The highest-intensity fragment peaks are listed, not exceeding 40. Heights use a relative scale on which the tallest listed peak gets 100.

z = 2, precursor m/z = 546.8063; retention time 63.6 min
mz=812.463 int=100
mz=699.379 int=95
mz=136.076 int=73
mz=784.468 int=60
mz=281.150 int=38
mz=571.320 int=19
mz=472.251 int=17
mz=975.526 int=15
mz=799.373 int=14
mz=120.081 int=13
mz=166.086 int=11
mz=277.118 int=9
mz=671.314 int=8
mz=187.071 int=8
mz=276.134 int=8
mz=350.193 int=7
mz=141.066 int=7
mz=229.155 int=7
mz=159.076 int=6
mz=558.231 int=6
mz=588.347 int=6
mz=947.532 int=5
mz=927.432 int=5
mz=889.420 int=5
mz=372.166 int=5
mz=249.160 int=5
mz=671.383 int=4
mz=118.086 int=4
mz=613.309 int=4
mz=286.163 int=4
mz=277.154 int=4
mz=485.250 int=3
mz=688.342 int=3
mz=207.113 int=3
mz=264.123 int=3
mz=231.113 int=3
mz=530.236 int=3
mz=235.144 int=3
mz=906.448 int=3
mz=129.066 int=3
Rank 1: RLSDVQIYV - very high
Modifications: none; Chemical formula: C49H81N13O15; Calculated monoisotopic mass: 1091.5975 Da; Precursor mass error: +0.5 ppm; Share of listed intensity explained: 75%; Bond coverage: 5 of 8; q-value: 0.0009; Species: Homo sapiens; Stretches of unproven order: R1-D4
Peaks accounted for: y1 +V = 118.086; y2 +Y = 281.150; b4 = 472.251; b5 +V = 571.320; b5^2 = 286.163; b6 +Q = 699.379; b6^2 = 350.193; b7 +I = 812.463; b8 +Y = 975.526; a6 = 671.383; a7 = 784.468; a8 = 947.532; int IY-CO = 249.160; int IY = 277.154; immonium Y = 136.076
Likely also present: ADSFHLQQF, 2+, precursor 546.76. Ions: y1 = 166.086; b2 = 187.071; b5 = 558.231; b6 = 671.314; b7 = 799.373; y7 = 906.448; b8 = 927.432

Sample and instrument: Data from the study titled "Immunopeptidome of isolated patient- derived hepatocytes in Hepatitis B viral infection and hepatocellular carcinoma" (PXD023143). The analysed material came from Homo sapiens. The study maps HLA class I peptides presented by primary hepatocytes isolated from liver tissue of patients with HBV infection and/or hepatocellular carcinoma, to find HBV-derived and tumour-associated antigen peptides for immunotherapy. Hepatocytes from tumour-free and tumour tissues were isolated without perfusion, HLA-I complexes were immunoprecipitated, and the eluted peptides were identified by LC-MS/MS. Conditions of this sample: extract: HLA-I bound peptides (immunoprecipitation). The peptides under study were measured in the absence of a protease digestion step. Mass spectrometer Orbitrap Fusion Lumos, fragmentation HCD.